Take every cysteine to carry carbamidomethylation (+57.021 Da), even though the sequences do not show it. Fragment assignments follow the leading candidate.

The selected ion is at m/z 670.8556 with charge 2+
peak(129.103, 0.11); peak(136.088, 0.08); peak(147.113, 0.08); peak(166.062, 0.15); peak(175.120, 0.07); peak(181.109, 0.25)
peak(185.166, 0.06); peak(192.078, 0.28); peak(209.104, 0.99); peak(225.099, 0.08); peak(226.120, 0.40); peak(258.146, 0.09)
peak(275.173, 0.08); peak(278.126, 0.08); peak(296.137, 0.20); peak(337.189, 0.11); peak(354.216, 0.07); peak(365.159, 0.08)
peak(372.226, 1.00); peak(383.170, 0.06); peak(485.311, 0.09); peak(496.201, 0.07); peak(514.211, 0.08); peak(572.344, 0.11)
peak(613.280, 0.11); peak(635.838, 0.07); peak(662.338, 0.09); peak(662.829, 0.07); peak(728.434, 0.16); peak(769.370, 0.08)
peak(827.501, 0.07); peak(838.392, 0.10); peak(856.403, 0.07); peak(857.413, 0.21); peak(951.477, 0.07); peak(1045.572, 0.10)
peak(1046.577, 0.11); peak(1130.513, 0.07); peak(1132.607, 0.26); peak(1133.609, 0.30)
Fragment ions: 147.113: y1+ +K, 275.173: y2+ +Q, 372.226: y3+ +P, 485.311: y4+ +L, 572.344: y5+ +S, 728.434: y7+ +GV, 827.501: y8+ +V, 1045.572: y10+ +SM, 1132.607: y11+ +S, 209.104: b2+ +AH, 296.137: b3+ +S, 383.170: b4+ +S, 514.211: b5+ +M, 613.280: b6+ +V, 769.370: b8+ +GV, 856.403: b9+ +S, 129.103: y1-H2O+, 258.146: y2-NH3+, 354.216: y3-H2O+, 278.126: b3-H2O+, 365.159: b4-H2O+, 496.201: b5-H2O+, 838.392: b9-H2O+, 951.477: b10-H2O+, 181.109: a2+, 662.338: precursor-NH3++, 225.099: internal HS, 226.120: internal PQ, 1046.577: y10+ 13C, 1133.609: y11+ 13C
Rank 1: AHSSMVGVSLPQK - firm, 99%
Mods: none; Elemental formula: C57H97N17O18S; Explained intensity: 82%; Cleavages seen: 10 of 12; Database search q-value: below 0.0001; Protein: Phosphoglycerate kinase (PGK1, A0A6J2E8T3); Protein's organism: Zalophus californianus; Precursor neutral mass: 1339.697 Da; Order not fixed by the main ion series: A1-H2, G7-V8

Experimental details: The sample originates from Zalophus californianus. Recorded for this sample: material: cerebrospinal fluid; setting: stranded animals in rehabilitation, collected post-mortem. Digestion was done with trypsin. MS/MS acquired on Orbitrap Fusion Lumos.